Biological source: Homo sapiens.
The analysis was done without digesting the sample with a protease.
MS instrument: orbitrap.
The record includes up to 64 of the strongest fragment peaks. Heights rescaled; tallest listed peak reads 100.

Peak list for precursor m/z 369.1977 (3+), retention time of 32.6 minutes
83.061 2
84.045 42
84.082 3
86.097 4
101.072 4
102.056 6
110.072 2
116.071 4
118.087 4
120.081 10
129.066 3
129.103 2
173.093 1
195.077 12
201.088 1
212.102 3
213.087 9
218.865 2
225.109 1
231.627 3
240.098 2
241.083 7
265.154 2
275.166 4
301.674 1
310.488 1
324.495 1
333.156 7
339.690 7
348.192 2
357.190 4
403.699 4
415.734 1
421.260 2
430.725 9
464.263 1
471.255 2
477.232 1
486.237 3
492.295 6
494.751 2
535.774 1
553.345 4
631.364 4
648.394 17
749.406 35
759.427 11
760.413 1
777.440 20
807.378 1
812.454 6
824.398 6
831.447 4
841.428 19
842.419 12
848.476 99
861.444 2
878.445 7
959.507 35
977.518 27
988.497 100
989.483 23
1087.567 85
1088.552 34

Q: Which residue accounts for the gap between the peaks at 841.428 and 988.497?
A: The separation is 147.069, consistent with phenylalanine (F) at residue mass 147.068.

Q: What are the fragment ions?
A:
  118.087 y1
  265.154 y2
  421.260 y3
  492.295 y4
  648.394 y5
  777.440 y6
  848.476 y7
  977.518 y8
  841.428 b7
  988.497 b8
  494.751 b8(2+)
  631.364 y5-NH3
  759.427 y6-H2O
  760.413 y6-NH3
  831.447 y7-NH3
  415.734 y7-H2O(2+)
  959.507 y8-H2O
  240.098 b2-H2O
  241.083 b2-NH3
  824.398 b7-NH3
  486.237 b8-NH3(2+)
  101.072 a1
  173.093 int(EA-CO)
  201.088 int(EA)
  357.190 int(AER)
  84.045 imm(E-H2O)
  102.056 imm(E)
  120.081 imm(F)

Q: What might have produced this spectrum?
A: QEAERARFV
Confidence in the match: 99%

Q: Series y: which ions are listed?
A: y1, y2, y3, y4, y5, y6, y7 and y8.

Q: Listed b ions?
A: b7 and b8.